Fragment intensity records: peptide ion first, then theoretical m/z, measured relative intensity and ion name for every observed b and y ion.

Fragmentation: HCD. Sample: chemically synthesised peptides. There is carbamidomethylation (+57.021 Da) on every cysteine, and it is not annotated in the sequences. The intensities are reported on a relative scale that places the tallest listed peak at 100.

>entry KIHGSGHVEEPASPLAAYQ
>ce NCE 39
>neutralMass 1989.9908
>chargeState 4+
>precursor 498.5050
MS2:
147.076  100 (y1)
242.186  7 (b2)
310.140  28 (y2)
315.835  2 (b9^3)
358.849  7 (b10^3)
359.193  29 (b7^2)
379.245  12 (b3)
381.177  2 (y3)
391.200  7 (b11^3)
408.727  21 (b8^2)
436.267  2 (b4)
443.890  5 (b13^3)
452.214  3 (y4)
473.249  43 (b9^2)
537.770  93 (b10^2)
565.298  3 (y5)
580.320  3 (b6)
586.296  26 (b11^2)
621.815  37 (b12^2)
662.351  7 (y6)
665.331  50 (b13^2)
713.857  5 (b14^2)
717.379  19 (b7)
770.399  5 (b15^2)
816.448  12 (b8)
945.490  9 (b9)
1074.533  22 (b10)
1329.655  3 (b13)

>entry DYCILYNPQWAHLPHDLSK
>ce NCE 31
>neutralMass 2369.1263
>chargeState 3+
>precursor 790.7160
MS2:
147.113  15 (y1)
234.145  12 (y2)
279.098  29 (b2)
347.229  20 (y3)
439.128  88 (b3)
462.256  12 (y4)
552.212  15 (b4)
602.317  6 (y10^2)
665.296  8 (b5)
666.346  6 (y11^2)
696.367  96 (y6)
714.873  100 (y12^2)
771.894  36 (y13^2)
809.452  20 (y7)
853.426  32 (y14^2)
909.968  42 (y15^2)
946.510  29 (y8)
966.510  17 (y16^2)
1017.548  27 (y9)
1046.525  8 (y17^2)
1203.627  23 (y10)
1331.686  5 (y11)
1428.738  29 (y12)
1542.781  6 (y13)

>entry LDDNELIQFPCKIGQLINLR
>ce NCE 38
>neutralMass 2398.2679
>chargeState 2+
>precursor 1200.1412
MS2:
175.119  14 (y1)
229.118  6 (b2)
288.203  6 (y2)
344.145  7 (b3)
402.246  13 (y3)
458.188  9 (b4)
515.330  10 (y4)
587.231  48 (b5)
628.414  7 (y5)
656.382  7 (y11^2)
700.315  21 (b6)
729.916  5 (y12^2)
756.473  4 (y6)
813.494  40 (y7)
850.487  1 (y14^2)
926.578  20 (y8)
941.457  1 (b8)
1054.673  11 (y9)
1214.704  8 (y10)
1311.757  100 (y11)
1458.825  29 (y12)
1586.884  16 (y13)
1699.968  5 (y14)

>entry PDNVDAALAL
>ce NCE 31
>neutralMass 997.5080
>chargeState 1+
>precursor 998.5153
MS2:
213.087  11 (b2)
327.130  81 (b3)
426.198  100 (b4)
541.225  77 (b5)
612.262  44 (b6)
683.299  75 (b7)
796.384  62 (b8)

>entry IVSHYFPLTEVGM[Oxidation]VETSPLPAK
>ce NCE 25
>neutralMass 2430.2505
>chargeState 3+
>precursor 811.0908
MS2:
147.113  15 (y1)
218.150  5 (y2)
315.203  100 (y3)
525.340  29 (y5)
529.787  11 (b9^2)
544.786  18 (y10^2)
573.297  11 (y11^2)
594.308  29 (b10^2)
600.314  11 (b5)
612.372  20 (y6)
622.831  25 (y12^2)
643.843  16 (b11^2)
672.353  47 (b12^2)
687.353  3 (y13^2)
713.419  40 (y7)
737.877  12 (y14^2)
745.871  36 (b13^2)
747.382  53 (b6)
795.405  18 (b14^2)
842.462  92 (y8)
842.945  9 (y16^2)
844.435  4 (b7)
859.927  14 (b15^2)
910.450  5 (b16^2)
941.530  49 (y9)
957.519  27 (b8)
1059.035  5 (b19^2)
1088.566  20 (y10)
1145.587  78 (y11)
1187.609  48 (b10)
1244.656  11 (y12)
1286.678  33 (b11)
1343.699  19 (b12)
1490.735  4 (b13)

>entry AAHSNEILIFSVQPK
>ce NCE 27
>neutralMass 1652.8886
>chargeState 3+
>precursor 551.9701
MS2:
147.113  1 (y1)
244.166  20 (y2)
280.140  2 (b3)
305.633  4 (b6^2)
353.200  12 (y6^2)
362.175  12 (b7^2)
367.172  2 (b4)
372.224  5 (y3)
409.742  4 (y7^2)
418.717  15 (b8^2)
471.293  12 (y4)
475.259  4 (b9^2)
481.215  2 (b5)
558.325  47 (y5)
610.258  44 (b6)
705.393  100 (y6)
723.342  66 (b7)
818.477  38 (y7)
836.426  67 (b8)
931.561  15 (y8)
949.510  16 (b9)

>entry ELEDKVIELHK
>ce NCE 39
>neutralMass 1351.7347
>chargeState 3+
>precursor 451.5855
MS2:
147.113  30 (y1)
199.132  2 (y3^2)
243.134  21 (b2)
284.172  100 (y2)
320.195  2 (y5^2)
397.256  36 (y3)
433.777  4 (y7^2)
491.290  4 (y8^2)
526.298  42 (y4)
639.382  46 (y5)
714.367  4 (b6)
738.451  25 (y6)
866.546  2 (y7)

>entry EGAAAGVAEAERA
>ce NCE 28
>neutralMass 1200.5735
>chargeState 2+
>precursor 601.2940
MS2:
187.071  11 (b2)
246.156  5 (y2)
258.108  29 (b3)
329.146  20 (b4)
373.196  1 (y7^2)
375.199  6 (y3)
400.183  15 (b5)
437.225  3 (y9^2)
446.236  16 (y4)
457.204  7 (b6)
472.743  3 (y10^2)
556.273  8 (b7)
556.770  1 (b12^2)
575.278  23 (y5)
627.310  2 (b8)
646.315  80 (y6)
745.384  19 (y7)
802.405  100 (y8)
873.442  47 (y9)
944.480  18 (y10)
1015.517  2 (y11)

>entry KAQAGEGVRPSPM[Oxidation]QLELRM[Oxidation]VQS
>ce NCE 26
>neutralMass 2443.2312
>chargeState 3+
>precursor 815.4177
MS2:
930.477  50 (y16^2)
991.524  100 (y8)
1023.509  100 (y18^2)
1059.028  100 (y19^2)
1123.057  50 (y20^2)
1158.575  100 (y21^2)

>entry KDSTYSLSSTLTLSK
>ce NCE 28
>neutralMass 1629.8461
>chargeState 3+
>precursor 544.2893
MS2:
147.113  20 (y1)
234.145  20 (y2)
244.129  6 (b2)
331.161  5 (b3)
331.708  3 (y6^2)
341.656  14 (b6^2)
347.229  15 (y3)
398.198  4 (b7^2)
418.740  4 (y8^2)
432.209  13 (b4)
441.714  15 (b8^2)
448.277  45 (y4)
561.361  42 (y5)
595.272  29 (b5)
662.408  46 (y6)
682.304  100 (b6)
699.362  2 (b13^2)
749.440  68 (y7)
795.388  42 (b7)
836.472  97 (y8)
882.420  10 (b8)
949.556  8 (y9)
969.452  2 (b9)
1036.589  3 (y10)
1070.500  4 (b10)

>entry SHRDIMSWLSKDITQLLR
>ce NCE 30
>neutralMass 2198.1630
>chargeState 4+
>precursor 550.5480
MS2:
175.119  23 (y1)
225.098  12 (b2)
248.617  38 (b4^2)
288.203  26 (y2)
305.159  84 (b5^2)
315.700  6 (y5^2)
370.679  63 (b6^2)
381.199  4 (b3)
401.287  58 (y3)
405.198  20 (b10^3)
414.195  54 (b7^2)
486.238  14 (b12^3)
493.803  20 (y8^2)
496.226  38 (b4)
507.235  46 (b8^2)
529.346  69 (y4)
537.319  73 (y9^2)
563.777  16 (b9^2)
593.861  100 (y10^2)
609.310  70 (b5)
630.393  81 (y5)
659.031  5 (y16^3)
686.901  57 (y11^2)
728.854  40 (b12^2)
730.417  96 (y12^2)
740.351  42 (b6)
743.477  39 (y6)
785.396  12 (b13^2)
795.937  15 (y13^2)
827.383  38 (b7)
835.920  8 (b14^2)
858.504  81 (y7)
899.949  4 (b15^2)
986.599  15 (y8)
1013.462  27 (b8)
1073.631  33 (y9)
1126.546  6 (b9)

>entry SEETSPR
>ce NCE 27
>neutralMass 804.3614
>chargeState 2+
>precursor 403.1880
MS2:
175.119  6 (y1)
217.082  51 (b2)
230.629  2 (y4^2)
272.172  15 (y2)
346.124  3 (b3)
359.204  14 (y3)
460.251  45 (y4)
589.294  100 (y5)
718.337  4 (y6)

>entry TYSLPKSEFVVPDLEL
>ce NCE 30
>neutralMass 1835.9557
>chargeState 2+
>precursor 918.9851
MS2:
132.102  1 (y1)
261.145  6 (y2)
265.118  10 (b2)
352.150  9 (b3)
374.229  9 (y3)
465.234  3 (b4)
562.287  6 (b5)
576.800  5 (b10^2)
586.308  100 (y5)
685.377  14 (y6)
690.382  6 (b6)
777.414  3 (b7)
906.457  4 (b8)
1053.525  10 (b9)
1152.594  21 (b10)
1251.662  46 (b11)
1372.736  3 (y12)
1463.742  4 (b13)

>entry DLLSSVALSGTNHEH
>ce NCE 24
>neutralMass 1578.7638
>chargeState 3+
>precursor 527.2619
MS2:
156.077  20 (y1)
229.118  63 (b2)
285.119  1 (y2)
342.202  16 (b3)
391.165  3 (y7^2)
422.178  1 (y3)
429.234  5 (b4)
447.707  5 (y8^2)
483.225  16 (y9^2)
532.760  12 (y10^2)
536.221  2 (y4)
576.276  28 (y11^2)
619.792  93 (y12^2)
637.269  2 (y5)
676.334  100 (y13^2)
694.290  14 (y6)
781.322  32 (y7)
894.406  16 (y8)
965.444  13 (y9)
1064.512  1 (y10)